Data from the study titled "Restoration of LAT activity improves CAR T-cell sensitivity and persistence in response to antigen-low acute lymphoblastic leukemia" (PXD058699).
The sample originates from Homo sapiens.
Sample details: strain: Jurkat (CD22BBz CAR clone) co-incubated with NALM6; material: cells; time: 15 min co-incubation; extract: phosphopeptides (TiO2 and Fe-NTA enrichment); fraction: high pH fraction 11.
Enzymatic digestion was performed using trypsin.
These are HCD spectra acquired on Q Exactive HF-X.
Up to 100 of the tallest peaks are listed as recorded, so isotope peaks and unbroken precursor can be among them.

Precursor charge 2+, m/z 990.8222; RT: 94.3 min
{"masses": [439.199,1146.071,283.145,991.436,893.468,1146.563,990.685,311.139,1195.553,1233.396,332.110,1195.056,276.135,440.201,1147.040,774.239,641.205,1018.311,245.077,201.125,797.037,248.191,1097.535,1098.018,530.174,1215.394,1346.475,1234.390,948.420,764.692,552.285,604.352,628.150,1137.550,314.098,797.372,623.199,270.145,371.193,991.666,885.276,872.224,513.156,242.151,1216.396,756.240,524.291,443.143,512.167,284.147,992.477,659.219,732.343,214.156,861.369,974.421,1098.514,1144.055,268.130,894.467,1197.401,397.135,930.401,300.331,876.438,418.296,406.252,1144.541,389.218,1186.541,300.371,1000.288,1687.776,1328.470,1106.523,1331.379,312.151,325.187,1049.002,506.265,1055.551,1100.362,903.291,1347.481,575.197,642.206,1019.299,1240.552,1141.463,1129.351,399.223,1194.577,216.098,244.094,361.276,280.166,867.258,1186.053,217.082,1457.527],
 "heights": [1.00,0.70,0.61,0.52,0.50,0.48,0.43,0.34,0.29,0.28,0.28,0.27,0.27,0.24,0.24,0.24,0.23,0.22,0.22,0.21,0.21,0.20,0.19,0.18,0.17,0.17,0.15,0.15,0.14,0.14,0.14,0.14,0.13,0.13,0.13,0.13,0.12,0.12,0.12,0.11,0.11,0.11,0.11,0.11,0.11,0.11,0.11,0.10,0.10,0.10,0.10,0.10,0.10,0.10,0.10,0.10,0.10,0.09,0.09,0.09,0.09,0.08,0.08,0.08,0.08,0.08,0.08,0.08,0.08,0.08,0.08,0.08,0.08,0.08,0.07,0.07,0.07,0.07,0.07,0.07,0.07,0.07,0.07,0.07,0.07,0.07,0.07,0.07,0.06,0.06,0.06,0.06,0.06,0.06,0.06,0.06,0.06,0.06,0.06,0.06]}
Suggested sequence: YFQISQDEDES(+79.97)ES(+79.97)ED
Confidence in the match: 0.98
Alternative assignments: none
PTMs: phosphorylation on S11 and phosphorylation on S13
Molecular formula: C75H107N17O42P2
Precursor error: +3.2 ppm
Matched intensity: 22%
Bond coverage: 3 of 14
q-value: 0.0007
Protein match: Ribosomal protein eL22-like (RPL22L1, Q6P5R6)
Position in protein: 108-122
Protein's organism: Homo sapiens
Neutral mass: 1979.630 Da
Order taken from the database: Y1-F2, S5-D15
Ion assignments:
* 311.139 = b2
* 439.199 = b3
* 552.285 = b4
* 245.077 = y2-H2O
* 332.110 = y3-H3PO4
* 628.150 = y5-H3PO4
* 872.224 = y7-H3PO4
* 1331.379 = y11-H3PO4
* 283.145 = a2
* 389.218 = FQI internal
* 284.147 = a2 M+1
* 440.201 = b3 M+1